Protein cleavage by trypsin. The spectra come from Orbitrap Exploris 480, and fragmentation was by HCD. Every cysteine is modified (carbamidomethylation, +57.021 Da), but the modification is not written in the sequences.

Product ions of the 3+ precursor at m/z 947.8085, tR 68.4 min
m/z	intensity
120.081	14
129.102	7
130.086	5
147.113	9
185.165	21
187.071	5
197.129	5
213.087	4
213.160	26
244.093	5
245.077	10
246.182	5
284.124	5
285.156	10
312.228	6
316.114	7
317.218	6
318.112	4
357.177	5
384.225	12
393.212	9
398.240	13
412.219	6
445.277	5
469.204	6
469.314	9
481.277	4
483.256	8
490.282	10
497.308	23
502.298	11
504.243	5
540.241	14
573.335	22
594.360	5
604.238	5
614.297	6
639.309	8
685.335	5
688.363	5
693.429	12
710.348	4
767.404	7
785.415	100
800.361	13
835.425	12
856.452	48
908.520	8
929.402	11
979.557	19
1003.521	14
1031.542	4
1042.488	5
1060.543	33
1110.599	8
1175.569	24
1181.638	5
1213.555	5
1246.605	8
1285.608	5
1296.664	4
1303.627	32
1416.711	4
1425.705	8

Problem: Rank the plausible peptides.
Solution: VIVGGAPVSQAMADEIGADGFAPDAGGAAVK
Conf.: confident, 99%

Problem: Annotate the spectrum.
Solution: 120.081: F immonium; 129.102: y1-H2O; 130.086: y1-NH3; 147.113: y1; 185.165: a2; 187.071: int AD; 197.129: int PV; 213.087: int PD; 213.160: b2; 244.093: int GAD; 245.077: int DE; 246.182: y2; 284.124: int APD; 285.156: int VGGA; 312.228: b3; 316.114: int ADE; 317.218: y3; 318.112: int MAD; 357.177: int IGAD; 393.212: y9++; 412.219: int PVSQ; 445.277: y5; 469.204: int PDAGGA; 469.314: a6; 483.256: int PVSQA; 497.308: b6; 502.298: y6; 573.335: y7; 594.360: b7; 614.297: int PVSQAM; 688.363: y8; 693.429: b8; 767.404: y9-H2O; 785.415: y9; 856.452: y10; 908.520: b10; 979.557: b11; 1003.521: y11; 1060.543: y12; 1110.599: b12; 1175.569: y13; 1181.638: b13; 1246.605: y14; 1285.608: y15-H2O; 1296.664: b14; 1303.627: y15; 1416.711: y16; 1425.705: b15